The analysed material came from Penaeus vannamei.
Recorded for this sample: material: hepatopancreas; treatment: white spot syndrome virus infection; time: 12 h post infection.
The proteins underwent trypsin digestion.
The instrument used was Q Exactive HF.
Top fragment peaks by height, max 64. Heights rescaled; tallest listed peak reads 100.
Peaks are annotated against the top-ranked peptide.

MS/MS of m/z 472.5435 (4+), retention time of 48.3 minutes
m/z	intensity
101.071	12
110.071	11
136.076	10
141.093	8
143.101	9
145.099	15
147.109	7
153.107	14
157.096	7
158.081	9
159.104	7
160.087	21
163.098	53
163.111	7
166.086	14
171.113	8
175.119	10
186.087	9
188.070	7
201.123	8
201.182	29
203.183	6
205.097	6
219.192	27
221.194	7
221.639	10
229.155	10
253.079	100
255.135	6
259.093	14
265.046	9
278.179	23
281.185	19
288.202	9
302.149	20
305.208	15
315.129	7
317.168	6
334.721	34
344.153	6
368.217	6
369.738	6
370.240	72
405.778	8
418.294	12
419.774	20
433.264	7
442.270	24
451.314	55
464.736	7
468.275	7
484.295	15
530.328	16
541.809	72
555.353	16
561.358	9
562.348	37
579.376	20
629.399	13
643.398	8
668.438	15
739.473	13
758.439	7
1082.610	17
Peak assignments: 541.809 b7^2+, 370.240 b4^2+, 451.314 y1, 562.348 y2-NH3, 334.721 b3^2+, 442.270 b1, 278.179 b2^2+, 579.376 y2, 419.774 b5^2+, 1082.610 b7, 555.353 b2, 484.295 b6^2+, 668.438 b3, 739.473 b4, 101.071 Imm-Q, 110.071 Imm-H, 221.639 b1^2+, 171.113 internal AV
Interpretation: [iTRAQ8plex]-HLLAVEDLLQK[iTRAQ8plex]
Estimated confidence: almost certain, 99%
Other candidates: none
PTMs: an iTRAQ 8-plex tag on the N-terminus and an iTRAQ 8-plex tag on K11; Error: -0.1 ppm; Explained intensity: 44%; Backbone bonds with an ion: 9 of 10; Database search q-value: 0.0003; Observed mass: 1886.145 Da; Order not shown by the fragments: none